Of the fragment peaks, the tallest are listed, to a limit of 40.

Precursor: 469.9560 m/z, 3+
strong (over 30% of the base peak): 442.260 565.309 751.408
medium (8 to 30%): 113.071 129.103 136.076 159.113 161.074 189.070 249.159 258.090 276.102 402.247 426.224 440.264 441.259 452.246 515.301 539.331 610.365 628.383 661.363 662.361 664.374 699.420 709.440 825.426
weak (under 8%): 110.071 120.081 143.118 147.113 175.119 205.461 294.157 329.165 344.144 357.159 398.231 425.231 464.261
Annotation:
* 147.113 = y_1 +K
* 440.264 = y_4 +GHV
* 539.331 = y_5 +V
* 610.365 = y_6 +A
* 709.440 = y_7 +V
* 515.301 = b_4
* 628.383 = b_5 +L
* 699.420 = b_6 +A
* 129.103 = y_1-H2O
* 110.071 = imm(H)
Leading candidate: KVLC(pam)LAVAVGHVK
Estimated probability: 0.70

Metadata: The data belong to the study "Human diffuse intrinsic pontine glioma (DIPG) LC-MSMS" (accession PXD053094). Sample organism: Homo sapiens. Sample details: material: anti-Flag immunoprecipitate from whole-cell lysate; extract: Flag affinity pull-down, SDS-PAGE gel bands. Proteins were subjected to digestion with trypsin. MS/MS on Q Exactive HF, fragmentation by HCD.